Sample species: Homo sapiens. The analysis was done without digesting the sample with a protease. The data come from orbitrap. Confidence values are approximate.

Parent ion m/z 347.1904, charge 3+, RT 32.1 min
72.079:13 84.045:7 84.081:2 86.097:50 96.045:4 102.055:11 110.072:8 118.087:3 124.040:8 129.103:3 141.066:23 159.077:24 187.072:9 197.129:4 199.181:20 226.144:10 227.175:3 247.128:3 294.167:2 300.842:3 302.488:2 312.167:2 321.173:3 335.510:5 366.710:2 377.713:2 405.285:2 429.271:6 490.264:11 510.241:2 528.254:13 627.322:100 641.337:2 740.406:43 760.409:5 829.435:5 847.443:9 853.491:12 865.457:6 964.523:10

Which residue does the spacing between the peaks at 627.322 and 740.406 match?
The interval measures 113.084 and matches leucine or isoleucine (L/I), residue mass 113.084.

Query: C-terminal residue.
Valine, V.

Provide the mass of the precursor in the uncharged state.
1038.549 Da, obtained as 3 × (m/z − 1.00728).

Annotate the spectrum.
118.087 → y1
490.264 → y4
627.322 → y5
740.406 → y6
853.491 → y7
187.072 → b2
964.523 → y8-18
159.077 → a2
199.181 → int II-28
227.175 → int II
294.167 → int HR
510.241 → int HRES
72.079 → Imm-V
84.045 → Imm-E-18
86.097 → Imm-L/I
102.055 → Imm-E
110.072 → Imm-H

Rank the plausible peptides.
GEIIHRESV (prob. 99%)

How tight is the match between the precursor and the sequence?
Using the theoretical m/z of 347.1892, one obtains an error of +3.4 ppm.

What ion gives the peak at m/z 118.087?
What appears at m/z 118.087 is y1, namely the last residue (V), charge 1+.

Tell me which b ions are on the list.
b2.